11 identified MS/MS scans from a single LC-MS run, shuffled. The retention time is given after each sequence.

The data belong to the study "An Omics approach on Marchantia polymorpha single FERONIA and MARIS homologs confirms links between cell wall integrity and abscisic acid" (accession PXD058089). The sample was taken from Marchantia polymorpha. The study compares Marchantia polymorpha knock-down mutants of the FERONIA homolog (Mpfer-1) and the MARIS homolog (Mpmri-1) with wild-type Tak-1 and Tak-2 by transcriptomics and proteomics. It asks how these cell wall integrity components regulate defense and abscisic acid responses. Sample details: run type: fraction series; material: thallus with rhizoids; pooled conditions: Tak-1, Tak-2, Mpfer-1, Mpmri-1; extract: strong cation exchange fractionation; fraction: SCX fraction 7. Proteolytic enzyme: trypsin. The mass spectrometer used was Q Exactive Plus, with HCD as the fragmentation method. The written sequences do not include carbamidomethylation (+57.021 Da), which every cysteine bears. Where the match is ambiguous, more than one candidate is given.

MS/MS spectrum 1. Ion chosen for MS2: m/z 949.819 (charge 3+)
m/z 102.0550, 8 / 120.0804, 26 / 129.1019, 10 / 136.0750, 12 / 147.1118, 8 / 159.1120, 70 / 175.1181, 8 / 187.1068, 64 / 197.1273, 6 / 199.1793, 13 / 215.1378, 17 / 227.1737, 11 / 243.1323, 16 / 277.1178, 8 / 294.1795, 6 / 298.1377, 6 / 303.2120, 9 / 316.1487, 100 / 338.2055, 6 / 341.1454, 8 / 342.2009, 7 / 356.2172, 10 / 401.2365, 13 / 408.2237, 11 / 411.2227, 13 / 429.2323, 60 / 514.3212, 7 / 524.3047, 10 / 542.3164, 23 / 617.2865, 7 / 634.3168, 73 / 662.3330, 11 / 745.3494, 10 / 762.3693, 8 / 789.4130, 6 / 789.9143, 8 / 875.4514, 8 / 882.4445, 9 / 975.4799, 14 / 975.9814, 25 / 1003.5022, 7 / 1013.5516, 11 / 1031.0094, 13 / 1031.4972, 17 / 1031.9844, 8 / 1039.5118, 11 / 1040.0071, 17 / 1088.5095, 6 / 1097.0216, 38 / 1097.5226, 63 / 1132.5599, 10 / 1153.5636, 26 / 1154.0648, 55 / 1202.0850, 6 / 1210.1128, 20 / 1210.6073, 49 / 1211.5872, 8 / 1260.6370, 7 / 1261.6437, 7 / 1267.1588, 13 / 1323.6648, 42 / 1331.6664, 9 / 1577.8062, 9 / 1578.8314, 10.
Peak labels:
m/z 102.0550: immonium E
m/z 120.0804: immonium F
m/z 129.1019: y1-H2O
m/z 147.1118: y1
m/z 159.1120: a2
m/z 187.1068: b2
m/z 199.1793: int(IL-CO)
m/z 215.1378: int(EI-CO)
m/z 227.1737: int(IL)
m/z 243.1323: int(EI)
m/z 294.1795: y2
m/z 298.1377: b3-H2O
m/z 316.1487: b3
m/z 338.2055: int(EIL-H2O)
m/z 341.1454: int(PEN)
m/z 342.2009: int(VEI)
m/z 356.2172: int(EIL)
m/z 401.2365: a4
m/z 408.2237: y3
m/z 411.2227: b4-H2O
m/z 429.2323: b4
m/z 514.3212: a5
m/z 524.3047: b5-H2O
m/z 542.3164: b5
m/z 617.2865: y5-NH3
m/z 634.3168: y5
m/z 745.3494: y6-NH3
m/z 762.3693: y6
m/z 789.4130: y13²⁺
m/z 789.9143: y13²⁺+i
m/z 875.4514: y7
m/z 882.4445: y15²⁺
m/z 975.4799: y17²⁺
m/z 975.9814: y17²⁺+i
m/z 1003.5022: y8
m/z 1039.5118: y18²⁺
m/z 1040.0071: y18²⁺+i
m/z 1088.5095: y19-NH3²⁺
m/z 1097.0216: y19²⁺
m/z 1097.5226: y19²⁺+i
m/z 1132.5599: y9
m/z 1153.5636: y20²⁺
m/z 1154.0648: y20²⁺+i
m/z 1210.1128: y21²⁺
m/z 1210.6073: y21²⁺+i
m/z 1260.6370: y10
m/z 1261.6437: y10+i
m/z 1577.8062: y13
Sequence: SVEILIDQGEADGFLKEQLQPENFK
Chance of being right: 99%
tR = 89.6 min

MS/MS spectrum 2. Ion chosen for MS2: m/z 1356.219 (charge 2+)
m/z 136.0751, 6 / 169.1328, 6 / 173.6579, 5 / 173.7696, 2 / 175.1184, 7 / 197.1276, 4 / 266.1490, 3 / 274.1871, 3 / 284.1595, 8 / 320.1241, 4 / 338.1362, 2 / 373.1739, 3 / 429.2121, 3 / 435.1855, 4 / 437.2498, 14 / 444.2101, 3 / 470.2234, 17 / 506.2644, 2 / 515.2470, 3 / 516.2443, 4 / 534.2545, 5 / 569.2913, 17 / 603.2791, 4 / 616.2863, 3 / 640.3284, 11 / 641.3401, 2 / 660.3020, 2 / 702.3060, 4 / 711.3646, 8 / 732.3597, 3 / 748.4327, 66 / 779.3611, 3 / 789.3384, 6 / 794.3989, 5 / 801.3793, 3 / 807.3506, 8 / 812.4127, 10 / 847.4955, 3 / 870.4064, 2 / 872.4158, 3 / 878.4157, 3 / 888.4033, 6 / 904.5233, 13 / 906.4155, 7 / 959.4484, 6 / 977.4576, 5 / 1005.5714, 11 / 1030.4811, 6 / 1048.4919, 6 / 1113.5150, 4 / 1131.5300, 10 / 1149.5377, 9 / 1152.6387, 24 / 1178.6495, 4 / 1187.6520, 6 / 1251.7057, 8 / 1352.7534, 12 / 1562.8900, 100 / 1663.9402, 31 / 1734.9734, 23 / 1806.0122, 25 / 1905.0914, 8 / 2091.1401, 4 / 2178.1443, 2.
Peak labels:
m/z 136.0751: immonium Y
m/z 169.1328: int(PV-CO)
m/z 175.1184: y1
m/z 197.1276: int(PV)
m/z 266.1490: int(PVS-H2O)
m/z 274.1871: y2
m/z 284.1595: int(PVS)
m/z 320.1241: b3-H2O
m/z 338.1362: b3
m/z 373.1739: int(VSGE)
m/z 435.1855: b4
m/z 437.2498: y3
m/z 470.2234: int(PVSGE)
m/z 516.2443: b5-H2O
m/z 534.2545: b5
m/z 569.2913: int(PVSGEV)
m/z 603.2791: b6-H2O
m/z 660.3020: b7-H2O
m/z 748.4327: y6
m/z 789.3384: b8-H2O
m/z 807.3506: b8
m/z 847.4955: y7
m/z 888.4033: b9-H2O
m/z 904.5233: y8
m/z 906.4155: b9
m/z 959.4484: b10-H2O
m/z 977.4576: b10
m/z 1005.5714: y9
m/z 1030.4811: b11-H2O
m/z 1048.4919: b11
m/z 1131.5300: b12-H2O
m/z 1149.5377: b12
m/z 1152.6387: y10
m/z 1178.6495: y23-H2O²⁺
m/z 1187.6520: y23²⁺
m/z 1251.7057: y11
m/z 1352.7534: y12
m/z 1562.8900: y14
m/z 1663.9402: y15
m/z 1734.9734: y16
m/z 1806.0122: y17
m/z 1905.0914: y18
m/z 2091.1401: y20
Sequence: SSYPVSGEVAATPITVFTGVPTIYVR
Chance of being right: 99%
tR = 95.6 min

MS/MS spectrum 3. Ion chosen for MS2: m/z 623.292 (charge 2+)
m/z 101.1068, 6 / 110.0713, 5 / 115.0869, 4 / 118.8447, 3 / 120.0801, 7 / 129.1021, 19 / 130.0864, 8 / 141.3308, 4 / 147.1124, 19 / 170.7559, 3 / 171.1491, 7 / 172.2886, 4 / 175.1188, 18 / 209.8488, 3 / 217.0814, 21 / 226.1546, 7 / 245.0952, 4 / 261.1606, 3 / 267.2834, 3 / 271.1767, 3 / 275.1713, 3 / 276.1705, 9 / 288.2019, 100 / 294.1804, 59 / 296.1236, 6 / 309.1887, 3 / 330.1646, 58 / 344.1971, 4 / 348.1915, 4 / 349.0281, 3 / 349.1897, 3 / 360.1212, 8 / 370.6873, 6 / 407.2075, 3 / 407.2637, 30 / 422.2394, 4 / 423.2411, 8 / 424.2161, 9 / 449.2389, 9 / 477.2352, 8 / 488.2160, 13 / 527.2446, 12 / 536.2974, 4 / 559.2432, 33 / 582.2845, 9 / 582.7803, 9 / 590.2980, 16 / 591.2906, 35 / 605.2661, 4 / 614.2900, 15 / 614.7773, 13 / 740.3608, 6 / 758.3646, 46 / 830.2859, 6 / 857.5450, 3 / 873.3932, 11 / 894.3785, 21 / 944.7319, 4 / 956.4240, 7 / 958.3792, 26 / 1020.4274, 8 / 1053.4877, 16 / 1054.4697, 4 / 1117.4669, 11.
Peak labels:
m/z 101.1068: a1
m/z 175.1188: y1
m/z 226.1546: b2
m/z 271.1767: y2-NH3
m/z 288.2019: y2
m/z 309.1887: b3-CH4SO
m/z 360.1212: int(PM(+15.99)D)
m/z 424.2161: b4-CH4SO
m/z 488.2160: b4
m/z 527.2446: y9-CH4SO²⁺
m/z 559.2432: y9²⁺
m/z 591.2906: prec-CH4SO²⁺
m/z 614.2900: prec-H2O²⁺
m/z 614.7773: prec-NH3²⁺
m/z 740.3608: y6-H2O
m/z 758.3646: y6
m/z 873.3932: y7
m/z 894.3785: b8-CH4SO
m/z 956.4240: y8-CH4SO
m/z 958.3792: b8
m/z 1020.4274: y8
m/z 1053.4877: y9-CH4SO
Sequence: KPM(+15.99)DPEEDLR
Chance of being right: 99%
tR = 26.3 min

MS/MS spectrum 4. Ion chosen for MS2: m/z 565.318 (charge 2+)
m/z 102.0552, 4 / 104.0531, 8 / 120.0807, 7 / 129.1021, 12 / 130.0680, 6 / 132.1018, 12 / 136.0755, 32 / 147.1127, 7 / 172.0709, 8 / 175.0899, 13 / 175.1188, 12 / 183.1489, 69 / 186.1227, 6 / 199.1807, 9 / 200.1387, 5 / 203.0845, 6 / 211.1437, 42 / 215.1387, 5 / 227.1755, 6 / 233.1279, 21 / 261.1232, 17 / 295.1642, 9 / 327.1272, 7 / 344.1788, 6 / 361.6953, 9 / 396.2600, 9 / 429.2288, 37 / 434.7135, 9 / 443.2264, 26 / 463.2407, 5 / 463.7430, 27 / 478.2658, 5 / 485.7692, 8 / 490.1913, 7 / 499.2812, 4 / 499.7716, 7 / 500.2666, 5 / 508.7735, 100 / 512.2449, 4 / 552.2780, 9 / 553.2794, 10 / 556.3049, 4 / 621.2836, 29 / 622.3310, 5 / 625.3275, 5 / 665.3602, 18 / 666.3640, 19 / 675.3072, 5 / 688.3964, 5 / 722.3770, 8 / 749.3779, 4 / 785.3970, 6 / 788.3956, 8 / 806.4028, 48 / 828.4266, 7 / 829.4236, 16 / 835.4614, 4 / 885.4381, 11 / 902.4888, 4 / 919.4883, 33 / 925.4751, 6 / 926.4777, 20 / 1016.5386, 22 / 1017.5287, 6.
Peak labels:
m/z 132.1018: y1
m/z 136.0755: immonium Y
m/z 183.1489: a2
m/z 186.1227: int(GK)
m/z 211.1437: b2
m/z 295.1642: y2
m/z 327.1272: int(PND)
m/z 396.2600: int(PIGK)
m/z 490.1913: int(PNDY)
m/z 499.7716: b9²⁺
m/z 508.7735: y9²⁺
m/z 556.3049: prec-H2O²⁺
m/z 621.2836: y5
m/z 749.3779: y6
m/z 788.3956: y7-H2O
m/z 806.4028: y7
m/z 835.4614: b8
m/z 919.4883: y8
m/z 1016.5386: y9
Sequence: IPIGKPNDYL
Chance of being right: 99%
tR = 71.1 min

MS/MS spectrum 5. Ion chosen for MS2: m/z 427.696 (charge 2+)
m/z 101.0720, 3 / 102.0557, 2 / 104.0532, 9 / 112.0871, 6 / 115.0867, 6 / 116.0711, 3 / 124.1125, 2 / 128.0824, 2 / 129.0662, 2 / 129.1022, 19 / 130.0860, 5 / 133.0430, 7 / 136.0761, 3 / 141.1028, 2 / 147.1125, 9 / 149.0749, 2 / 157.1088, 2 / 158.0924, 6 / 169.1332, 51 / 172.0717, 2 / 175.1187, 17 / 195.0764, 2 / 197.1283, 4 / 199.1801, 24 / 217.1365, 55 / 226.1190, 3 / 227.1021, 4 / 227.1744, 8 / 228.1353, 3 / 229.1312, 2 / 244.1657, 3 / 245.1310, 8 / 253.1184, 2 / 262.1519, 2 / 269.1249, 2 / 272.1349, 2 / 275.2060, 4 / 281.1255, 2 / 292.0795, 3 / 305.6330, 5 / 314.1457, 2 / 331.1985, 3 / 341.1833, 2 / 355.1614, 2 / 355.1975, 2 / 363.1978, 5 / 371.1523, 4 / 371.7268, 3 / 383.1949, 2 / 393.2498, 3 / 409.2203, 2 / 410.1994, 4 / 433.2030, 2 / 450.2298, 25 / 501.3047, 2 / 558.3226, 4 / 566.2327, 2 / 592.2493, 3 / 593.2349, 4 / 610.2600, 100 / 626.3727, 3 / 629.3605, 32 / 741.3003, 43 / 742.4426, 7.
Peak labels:
m/z 104.0532: immonium M
m/z 112.0871: immonium R-NH3
m/z 133.0430: immonium C(cam)
m/z 157.1088: y1-H2O
m/z 158.0924: y1-NH3
m/z 175.1187: y1
m/z 217.1365: a2
m/z 245.1310: b2
m/z 262.1519: y2
m/z 292.0795: int(MC)
m/z 305.6330: y5²⁺
m/z 363.1978: y3
m/z 371.1523: y6²⁺
m/z 433.2030: y4-NH3
m/z 450.2298: y4
m/z 592.2493: y5-H2O
m/z 593.2349: b5
m/z 610.2600: y5
m/z 741.3003: y6
Sequence: IMCSTSR
Chance of being right: 99%
tR = 11.0 min

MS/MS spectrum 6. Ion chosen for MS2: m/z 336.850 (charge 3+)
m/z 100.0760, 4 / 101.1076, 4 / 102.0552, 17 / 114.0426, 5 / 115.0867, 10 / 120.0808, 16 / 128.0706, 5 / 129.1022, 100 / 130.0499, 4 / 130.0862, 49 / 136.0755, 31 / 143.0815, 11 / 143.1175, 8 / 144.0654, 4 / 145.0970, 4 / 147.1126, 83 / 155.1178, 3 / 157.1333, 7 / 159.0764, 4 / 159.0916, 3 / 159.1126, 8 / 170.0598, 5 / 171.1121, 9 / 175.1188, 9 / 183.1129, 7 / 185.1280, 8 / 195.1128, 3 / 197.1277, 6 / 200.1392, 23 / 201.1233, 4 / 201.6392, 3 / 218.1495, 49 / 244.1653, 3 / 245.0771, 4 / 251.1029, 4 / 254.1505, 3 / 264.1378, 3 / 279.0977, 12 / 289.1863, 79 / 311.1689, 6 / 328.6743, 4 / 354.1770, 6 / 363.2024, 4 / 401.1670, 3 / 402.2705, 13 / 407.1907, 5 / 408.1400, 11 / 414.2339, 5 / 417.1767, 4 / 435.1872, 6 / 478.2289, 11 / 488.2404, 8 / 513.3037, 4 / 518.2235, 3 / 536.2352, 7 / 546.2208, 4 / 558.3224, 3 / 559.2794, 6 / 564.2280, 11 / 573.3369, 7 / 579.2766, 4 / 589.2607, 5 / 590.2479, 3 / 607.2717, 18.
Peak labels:
m/z 101.1076: immonium K
m/z 102.0552: immonium E
m/z 115.0867: int(AA-CO)
m/z 129.1022: y1-H2O
m/z 130.0862: y1-NH3
m/z 136.0755: immonium Y
m/z 143.0815: int(AA)
m/z 145.0970: y3²⁺
m/z 147.1126: y1
m/z 157.1333: int(IA-CO)
m/z 183.1129: b2-NH3
m/z 185.1280: int(IA)
m/z 200.1392: b2
m/z 201.1233: y2-NH3
m/z 201.6392: y4²⁺
m/z 218.1495: y2
m/z 245.0771: int(DE)
m/z 251.1029: int(YD-CO)
m/z 279.0977: int(YD)
m/z 289.1863: y3
m/z 363.2024: b3
m/z 402.2705: y4
m/z 407.1907: int(KYD)
m/z 408.1400: int(YDE)
m/z 478.2289: b4
m/z 513.3037: y5-H2O
m/z 536.2352: int(KYDE)
m/z 579.2766: a5
m/z 589.2607: b5-H2O
m/z 590.2479: b5-NH3
m/z 607.2717: b5
Sequence: AKYDEIAAK
Chance of being right: 99%
tR = 21.4 min

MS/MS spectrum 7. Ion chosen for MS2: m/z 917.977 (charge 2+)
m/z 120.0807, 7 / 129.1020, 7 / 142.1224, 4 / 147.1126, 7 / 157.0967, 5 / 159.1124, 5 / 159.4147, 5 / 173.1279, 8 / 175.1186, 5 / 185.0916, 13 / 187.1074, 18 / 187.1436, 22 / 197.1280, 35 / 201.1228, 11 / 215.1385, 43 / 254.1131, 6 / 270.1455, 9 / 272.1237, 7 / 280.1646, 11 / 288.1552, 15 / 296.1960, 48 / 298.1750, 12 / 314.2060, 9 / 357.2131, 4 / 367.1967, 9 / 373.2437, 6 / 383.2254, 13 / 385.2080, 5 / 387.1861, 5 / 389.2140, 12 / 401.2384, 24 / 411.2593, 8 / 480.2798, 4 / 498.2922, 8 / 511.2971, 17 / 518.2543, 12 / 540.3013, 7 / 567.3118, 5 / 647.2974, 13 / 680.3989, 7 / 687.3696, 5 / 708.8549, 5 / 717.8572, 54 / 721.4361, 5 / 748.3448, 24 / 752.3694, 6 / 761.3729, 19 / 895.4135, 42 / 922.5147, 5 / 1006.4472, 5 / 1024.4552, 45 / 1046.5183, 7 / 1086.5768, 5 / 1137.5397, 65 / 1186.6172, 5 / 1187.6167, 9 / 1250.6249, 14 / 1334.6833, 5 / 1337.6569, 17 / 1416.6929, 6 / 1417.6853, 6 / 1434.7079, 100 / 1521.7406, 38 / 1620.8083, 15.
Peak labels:
m/z 120.0807: immonium F
m/z 129.1020: y1-H2O
m/z 147.1126: y1
m/z 157.0967: int(SP-CO)
m/z 159.1124: int(VS-CO)
m/z 173.1279: int(TV-CO)
m/z 185.0916: int(SP)
m/z 187.1074: int(VS)
m/z 187.1436: a2
m/z 197.1280: b2-H2O
m/z 201.1228: int(TV)
m/z 215.1385: b2
m/z 254.1131: int(SPS-H2O)
m/z 270.1455: int(TVS-H2O)
m/z 272.1237: int(SPS)
m/z 280.1646: int(PSI-H2O)
m/z 288.1552: int(TVS)
m/z 296.1960: b3-H2O
m/z 298.1750: int(PSI)
m/z 314.2060: b3
m/z 373.2437: a4
m/z 383.2254: b4-H2O
m/z 385.2080: int(TVSP)
m/z 389.2140: y3
m/z 401.2384: b4
m/z 411.2593: int(PSIL)
m/z 480.2798: b5-H2O
m/z 498.2922: b5
m/z 518.2543: y4
m/z 540.3013: int(PSILE)
m/z 567.3118: b6-H2O
m/z 647.2974: y5
m/z 680.3989: b7-H2O
m/z 687.3696: int(PSILEF)
m/z 708.8549: y12-H2O²⁺
m/z 717.8572: y12²⁺
m/z 748.3448: y6
m/z 752.3694: y13-H2O²⁺
m/z 761.3729: y13²⁺
m/z 895.4135: y7
m/z 922.5147: b9-H2O
m/z 1006.4472: y8-H2O
m/z 1024.4552: y8
m/z 1137.5397: y9
m/z 1250.6249: y10
m/z 1337.6569: y11
m/z 1416.6929: y12-H2O
m/z 1417.6853: y12-NH3
m/z 1434.7079: y12
m/z 1521.7406: y13
m/z 1620.8083: y14
Sequence: ITVSPSILEFTEENQK
Chance of being right: 99%
tR = 84.5 min

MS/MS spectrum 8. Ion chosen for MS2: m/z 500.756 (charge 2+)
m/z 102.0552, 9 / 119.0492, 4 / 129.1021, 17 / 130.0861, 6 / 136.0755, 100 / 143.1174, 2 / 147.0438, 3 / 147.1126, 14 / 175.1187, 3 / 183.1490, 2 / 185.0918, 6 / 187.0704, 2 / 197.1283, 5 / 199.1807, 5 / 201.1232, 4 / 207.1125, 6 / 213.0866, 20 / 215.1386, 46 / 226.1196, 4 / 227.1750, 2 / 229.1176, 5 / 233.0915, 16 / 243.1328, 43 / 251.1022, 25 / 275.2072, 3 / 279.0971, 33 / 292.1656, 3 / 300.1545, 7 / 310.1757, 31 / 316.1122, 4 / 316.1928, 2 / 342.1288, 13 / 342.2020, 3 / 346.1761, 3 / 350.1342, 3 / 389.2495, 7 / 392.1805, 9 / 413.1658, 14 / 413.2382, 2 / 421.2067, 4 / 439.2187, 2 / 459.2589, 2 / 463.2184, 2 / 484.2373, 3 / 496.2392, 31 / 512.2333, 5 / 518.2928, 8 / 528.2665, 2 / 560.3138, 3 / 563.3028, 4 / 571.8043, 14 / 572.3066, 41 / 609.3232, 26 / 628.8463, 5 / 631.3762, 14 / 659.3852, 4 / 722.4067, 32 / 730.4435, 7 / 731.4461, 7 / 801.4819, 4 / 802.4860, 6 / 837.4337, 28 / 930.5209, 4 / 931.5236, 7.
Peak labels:
m/z 102.0552: immonium E
m/z 129.1021: y1-H2O
m/z 130.0861: y1-NH3
m/z 136.0755: immonium Y
m/z 147.1126: y1
m/z 187.0704: int(GE)
m/z 199.1807: int(LL-CO)
m/z 201.1232: int(DL-CO)
m/z 227.1750: int(LL)
m/z 229.1176: int(DL)
m/z 251.1022: a2
m/z 279.0971: b2
m/z 292.1656: y2-H2O
m/z 300.1545: int(LGE)
m/z 310.1757: y2
m/z 342.2020: int(DLL)
m/z 350.1342: int(GEY)
m/z 392.1805: b3
m/z 413.2382: int(LLGE)
m/z 421.2067: y3-H2O
m/z 439.2187: y3
m/z 463.2184: int(LGEY)
m/z 496.2392: y4
m/z 609.3232: y5
m/z 722.4067: y6
m/z 837.4337: y7
Sequence: YDLLGEYK
Chance of being right: 90%
Looks chimeric with: LEIPDEAVIENKK, charge 3, m/z 499.94; its peaks: b2 243.1328, y2 275.2072, y3 389.2495, y4 518.2928, y5 631.3762, y6 730.4435, y7 801.4819, y8 930.5209
tR = 67.5 min

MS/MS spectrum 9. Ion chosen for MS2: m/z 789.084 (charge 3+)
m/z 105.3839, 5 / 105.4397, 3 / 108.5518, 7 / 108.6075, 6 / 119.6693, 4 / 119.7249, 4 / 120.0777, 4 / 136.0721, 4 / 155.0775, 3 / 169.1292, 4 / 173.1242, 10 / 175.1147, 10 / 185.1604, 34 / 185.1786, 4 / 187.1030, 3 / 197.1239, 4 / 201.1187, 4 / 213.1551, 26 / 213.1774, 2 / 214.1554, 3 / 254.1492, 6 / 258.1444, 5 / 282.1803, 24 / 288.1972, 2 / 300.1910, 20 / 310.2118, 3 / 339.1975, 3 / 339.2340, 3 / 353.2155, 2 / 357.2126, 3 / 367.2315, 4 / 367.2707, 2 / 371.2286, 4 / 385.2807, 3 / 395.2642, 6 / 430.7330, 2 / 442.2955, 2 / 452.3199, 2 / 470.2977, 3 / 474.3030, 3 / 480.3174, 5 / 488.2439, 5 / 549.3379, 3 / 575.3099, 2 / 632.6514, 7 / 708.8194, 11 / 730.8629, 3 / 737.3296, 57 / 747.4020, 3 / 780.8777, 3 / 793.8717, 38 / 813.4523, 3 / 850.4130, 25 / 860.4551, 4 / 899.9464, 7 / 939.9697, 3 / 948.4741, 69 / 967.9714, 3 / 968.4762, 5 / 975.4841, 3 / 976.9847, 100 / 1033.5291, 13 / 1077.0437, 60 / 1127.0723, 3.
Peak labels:
m/z 254.1492: int(GPV)
m/z 258.1444: int(SIG)
m/z 282.1803: b3-H2O
m/z 300.1910: b3
m/z 310.2118: int(PVL)
m/z 357.2126: int(VSIG)
m/z 367.2315: int(IGPV)
m/z 395.2642: b4-H2O
m/z 430.7330: y7²⁺
m/z 470.2977: b5
m/z 480.3174: int(PVLLG)
m/z 488.2439: y8²⁺
m/z 549.3379: b6-H2O
m/z 575.3099: y5
m/z 708.8194: y12²⁺
m/z 737.3296: y13²⁺
m/z 793.8717: y14²⁺
m/z 850.4130: y15²⁺
m/z 860.4551: y7
m/z 899.9464: y16²⁺
m/z 939.9697: y17-NH3²⁺
m/z 948.4741: y17²⁺
m/z 967.9714: y18-H2O²⁺
m/z 968.4762: y18-NH3²⁺
m/z 975.4841: y8
m/z 976.9847: y18²⁺
m/z 1033.5291: y19²⁺
m/z 1077.0437: y20²⁺
Sequence: LVSIGPVLLGPNDDDREAVTER
Chance of being right: 99%
tR = 81.6 min

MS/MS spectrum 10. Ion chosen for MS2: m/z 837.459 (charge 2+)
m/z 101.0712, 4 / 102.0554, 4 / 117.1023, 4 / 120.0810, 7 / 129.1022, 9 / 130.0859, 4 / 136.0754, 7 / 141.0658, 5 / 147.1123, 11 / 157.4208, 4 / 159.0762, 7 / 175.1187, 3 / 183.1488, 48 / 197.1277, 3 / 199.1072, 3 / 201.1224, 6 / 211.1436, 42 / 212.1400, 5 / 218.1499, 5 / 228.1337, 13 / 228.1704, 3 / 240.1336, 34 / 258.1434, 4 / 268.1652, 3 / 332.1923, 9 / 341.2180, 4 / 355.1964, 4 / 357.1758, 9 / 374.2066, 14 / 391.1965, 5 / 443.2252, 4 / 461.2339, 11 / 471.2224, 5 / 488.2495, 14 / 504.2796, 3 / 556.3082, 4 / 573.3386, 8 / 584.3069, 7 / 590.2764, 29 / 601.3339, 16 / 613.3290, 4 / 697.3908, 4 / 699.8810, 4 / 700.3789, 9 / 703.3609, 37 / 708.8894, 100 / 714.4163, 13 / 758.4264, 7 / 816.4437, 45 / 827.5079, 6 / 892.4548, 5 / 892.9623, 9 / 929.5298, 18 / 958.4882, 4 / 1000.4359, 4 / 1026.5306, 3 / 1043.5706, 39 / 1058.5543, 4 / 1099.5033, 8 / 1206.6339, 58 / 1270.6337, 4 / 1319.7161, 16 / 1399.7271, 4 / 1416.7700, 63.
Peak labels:
m/z 102.0554: immonium E
m/z 129.1022: y1-H2O
m/z 130.0859: y1-NH3
m/z 136.0754: immonium Y
m/z 141.0658: b2-H2O
m/z 147.1123: y1
m/z 159.0762: b2
m/z 183.1488: int(PL-CO)
m/z 197.1277: int(VP)
m/z 201.1224: y2-NH3
m/z 211.1436: int(PL)
m/z 218.1499: y2
m/z 228.1337: int(NL)
m/z 240.1336: b3-H2O
m/z 258.1434: b3
m/z 332.1923: y3
m/z 341.2180: int(NLL)
m/z 355.1964: b4
m/z 374.2066: int(PLY)
m/z 391.1965: int(LYN)
m/z 443.2252: y4-H2O
m/z 461.2339: y4
m/z 488.2495: int(PLYN)
m/z 504.2796: int(LYNL)
m/z 590.2764: y5
m/z 601.3339: int(PLYNL)
m/z 613.3290: b6-H2O
m/z 699.8810: y12-H2O²⁺
m/z 700.3789: y12-NH3²⁺
m/z 703.3609: y6
m/z 708.8894: y12²⁺
m/z 714.4163: int(PLYNLL)
m/z 758.4264: y13²⁺
m/z 816.4437: y7
m/z 929.5298: y8
m/z 1043.5706: y9
m/z 1206.6339: y10
m/z 1319.7161: y11
m/z 1416.7700: y12
Sequence: GTVPLYNLLIEENAK
Chance of being right: 99%
tR = 88.5 min

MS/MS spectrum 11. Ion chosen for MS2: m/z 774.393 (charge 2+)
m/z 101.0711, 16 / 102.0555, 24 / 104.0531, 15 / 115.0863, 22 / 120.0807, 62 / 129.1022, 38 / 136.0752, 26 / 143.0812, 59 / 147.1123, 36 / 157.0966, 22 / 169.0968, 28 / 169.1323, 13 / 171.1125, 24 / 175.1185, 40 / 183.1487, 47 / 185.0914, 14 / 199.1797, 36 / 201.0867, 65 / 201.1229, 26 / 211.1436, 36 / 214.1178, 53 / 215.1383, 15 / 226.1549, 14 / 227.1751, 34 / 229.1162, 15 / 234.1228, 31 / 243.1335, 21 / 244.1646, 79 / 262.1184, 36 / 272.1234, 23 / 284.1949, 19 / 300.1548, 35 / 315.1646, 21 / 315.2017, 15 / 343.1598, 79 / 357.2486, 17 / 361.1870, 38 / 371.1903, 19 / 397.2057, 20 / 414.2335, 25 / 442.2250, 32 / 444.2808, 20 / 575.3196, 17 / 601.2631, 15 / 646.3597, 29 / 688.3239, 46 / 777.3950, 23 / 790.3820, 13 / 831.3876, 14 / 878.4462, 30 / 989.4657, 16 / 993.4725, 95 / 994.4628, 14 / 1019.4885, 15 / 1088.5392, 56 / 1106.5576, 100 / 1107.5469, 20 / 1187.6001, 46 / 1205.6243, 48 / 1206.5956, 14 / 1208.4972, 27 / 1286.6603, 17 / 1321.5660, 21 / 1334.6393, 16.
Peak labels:
m/z 102.0555: immonium E
m/z 104.0531: immonium M
m/z 115.0863: a2
m/z 129.1022: y1-H2O
m/z 143.0812: b2
m/z 147.1123: y1
m/z 183.1487: int(LP-CO)
m/z 201.0867: int(AE)
m/z 201.1229: int(SL)
m/z 211.1436: int(LP)
m/z 214.1178: b3
m/z 226.1549: y2-H2O
m/z 229.1162: int(EV)
m/z 244.1646: y2
m/z 272.1234: int(AAE)
m/z 300.1548: int(AEV)
m/z 315.1646: a4
m/z 343.1598: b4
m/z 357.2486: y3
m/z 371.1903: int(AAEV)
m/z 414.2335: a5
m/z 442.2250: b5
m/z 444.2808: y4
m/z 575.3196: y5
m/z 646.3597: y6
m/z 777.3950: y7
m/z 878.4462: y8
m/z 993.4725: y9
m/z 1088.5392: y10-H2O
m/z 1106.5576: y10
m/z 1205.6243: y11
Sequence: AAAEVLDTMAMSLPK
Chance of being right: 99%
tR = 86.0 min